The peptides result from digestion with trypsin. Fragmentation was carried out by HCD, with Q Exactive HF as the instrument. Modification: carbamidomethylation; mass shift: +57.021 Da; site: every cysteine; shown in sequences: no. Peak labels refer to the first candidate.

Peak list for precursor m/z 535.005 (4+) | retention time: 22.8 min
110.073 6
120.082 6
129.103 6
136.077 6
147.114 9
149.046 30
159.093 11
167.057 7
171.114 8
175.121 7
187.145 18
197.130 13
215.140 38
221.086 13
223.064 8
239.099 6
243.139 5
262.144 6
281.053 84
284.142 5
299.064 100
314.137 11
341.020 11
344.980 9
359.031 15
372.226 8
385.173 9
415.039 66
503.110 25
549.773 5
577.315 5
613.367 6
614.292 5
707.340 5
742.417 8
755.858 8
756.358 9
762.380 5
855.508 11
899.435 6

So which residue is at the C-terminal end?
K (lysine).

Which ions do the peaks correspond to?
- 110.073: H immonium
- 129.103: y1-H2O
- 147.114: y1
- 159.093: W immonium
- 215.140: a2
- 243.139: b2
- 262.144: y2
- 549.773: y9++
- 614.292: y10++
- 707.340: y11++
- 755.858: y12++
- 756.358: y12++ 13C
- 762.380: y6
- 899.435: y7

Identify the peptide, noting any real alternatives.
1. EIPTDAPWEAQHADKWDK: almost certain, 99%

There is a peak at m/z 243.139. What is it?
At m/z 243.139 the ion is b2, which denotes the first 2 residues (EI), charge 1+.